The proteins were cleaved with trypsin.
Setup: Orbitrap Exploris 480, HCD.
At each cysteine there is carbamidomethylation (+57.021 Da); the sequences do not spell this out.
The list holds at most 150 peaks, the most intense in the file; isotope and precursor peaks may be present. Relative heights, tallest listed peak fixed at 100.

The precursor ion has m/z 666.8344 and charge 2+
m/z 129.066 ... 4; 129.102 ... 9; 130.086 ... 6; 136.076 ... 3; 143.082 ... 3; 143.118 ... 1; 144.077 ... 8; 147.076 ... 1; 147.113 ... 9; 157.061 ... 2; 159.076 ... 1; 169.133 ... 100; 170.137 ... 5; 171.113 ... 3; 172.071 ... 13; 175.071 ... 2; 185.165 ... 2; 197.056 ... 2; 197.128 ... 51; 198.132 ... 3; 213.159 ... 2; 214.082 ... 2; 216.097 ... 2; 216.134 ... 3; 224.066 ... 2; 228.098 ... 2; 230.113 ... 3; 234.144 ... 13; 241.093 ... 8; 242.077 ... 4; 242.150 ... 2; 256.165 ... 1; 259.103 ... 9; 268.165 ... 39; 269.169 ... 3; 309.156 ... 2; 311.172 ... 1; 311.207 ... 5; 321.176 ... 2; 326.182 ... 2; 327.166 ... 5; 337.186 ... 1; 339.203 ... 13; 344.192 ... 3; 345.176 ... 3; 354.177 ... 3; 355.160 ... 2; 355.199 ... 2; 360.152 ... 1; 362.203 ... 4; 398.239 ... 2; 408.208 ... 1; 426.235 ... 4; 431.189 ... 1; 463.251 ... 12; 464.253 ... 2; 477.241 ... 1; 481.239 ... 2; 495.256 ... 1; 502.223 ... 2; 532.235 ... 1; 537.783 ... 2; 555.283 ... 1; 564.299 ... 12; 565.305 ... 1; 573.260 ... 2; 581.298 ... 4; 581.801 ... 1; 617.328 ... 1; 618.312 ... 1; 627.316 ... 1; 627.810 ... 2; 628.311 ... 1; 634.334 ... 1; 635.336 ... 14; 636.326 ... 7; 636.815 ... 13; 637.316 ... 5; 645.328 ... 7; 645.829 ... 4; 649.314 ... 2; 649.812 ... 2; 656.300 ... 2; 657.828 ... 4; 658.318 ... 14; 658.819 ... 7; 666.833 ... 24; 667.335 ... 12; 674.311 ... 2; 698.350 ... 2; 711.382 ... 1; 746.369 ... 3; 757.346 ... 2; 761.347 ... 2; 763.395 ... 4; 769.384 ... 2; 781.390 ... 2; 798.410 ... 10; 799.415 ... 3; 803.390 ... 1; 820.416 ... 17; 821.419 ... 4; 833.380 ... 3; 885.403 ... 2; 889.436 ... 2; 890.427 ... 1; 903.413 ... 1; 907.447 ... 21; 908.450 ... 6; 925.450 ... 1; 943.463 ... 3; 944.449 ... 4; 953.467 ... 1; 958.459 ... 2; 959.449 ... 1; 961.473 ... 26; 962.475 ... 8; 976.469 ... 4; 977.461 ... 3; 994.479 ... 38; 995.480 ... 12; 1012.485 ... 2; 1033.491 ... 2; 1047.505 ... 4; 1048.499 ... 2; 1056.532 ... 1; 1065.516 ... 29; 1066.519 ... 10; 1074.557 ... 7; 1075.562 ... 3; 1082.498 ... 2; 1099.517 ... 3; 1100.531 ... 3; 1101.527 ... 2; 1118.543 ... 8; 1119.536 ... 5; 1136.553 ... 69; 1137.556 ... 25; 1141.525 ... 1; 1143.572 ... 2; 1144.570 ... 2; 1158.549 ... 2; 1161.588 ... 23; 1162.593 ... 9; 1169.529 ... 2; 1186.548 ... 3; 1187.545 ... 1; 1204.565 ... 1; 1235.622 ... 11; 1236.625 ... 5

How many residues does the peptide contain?
Peptide length = 14 residues.

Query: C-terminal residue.
Lysine (K).

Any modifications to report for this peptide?
Modifications to report: none.

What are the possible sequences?
PVAASSGQATTQSK
Chance of being right: 0.90

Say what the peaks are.
129.102 -> y1-H2O | 130.086 -> y1-NH3 | 143.082 -> internal-AA | 143.118 -> internal-VA-CO | 147.076 -> internal-SS-CO | 147.113 -> y1 | 157.061 -> internal-SS-H2O | 159.076 -> internal-AS | 169.133 -> a2 | 170.137 -> a2 iso1 | 171.113 -> internal-VA | 175.071 -> internal-SS | 197.128 -> b2 | 198.132 -> b2 iso1 | 216.097 -> internal-QS | 216.134 -> y2-H2O | 230.113 -> internal-TQ | 234.144 -> y2 | 242.150 -> internal-VAA | 268.165 -> b3 | 269.169 -> b3 iso1 | 311.207 -> a4 | 339.203 -> b4 | 344.192 -> y3-H2O | 345.176 -> y3-NH3 | 360.152 -> internal-SSGQ | 362.203 -> y3 | 398.239 -> a5 | 426.235 -> b5 | 463.251 -> y4 | 464.253 -> y4 iso1 | 495.256 -> b6-H2O | 564.299 -> y5 | 565.305 -> y5 iso1 | 617.328 -> y6-H2O | 618.312 -> y13^2 | 635.336 -> y6 | 698.350 -> b8 | 746.369 -> y7-NH3 | 763.395 -> y7 | 769.384 -> b9 | 803.390 -> y8-NH3 | 820.416 -> y8 | 821.419 -> y8 iso1 | 889.436 -> y9-H2O | 890.427 -> y9-NH3 | 907.447 -> y9 | 908.450 -> y9 iso1 | 953.467 -> b11-H2O | 976.469 -> y10-H2O | 994.479 -> y10 | 995.480 -> y10 iso1 | 1047.505 -> y11-H2O | 1065.516 -> y11 | 1066.519 -> y11 iso1 | 1118.543 -> y12-H2O | 1136.553 -> y12 | 1137.556 -> y12 iso1 | 1235.622 -> y13 | 1236.625 -> y13 iso1

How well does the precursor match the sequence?
Against the calculated m/z of 666.8413, the error is -10.4 ppm.

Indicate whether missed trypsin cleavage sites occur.
No missed cleavages.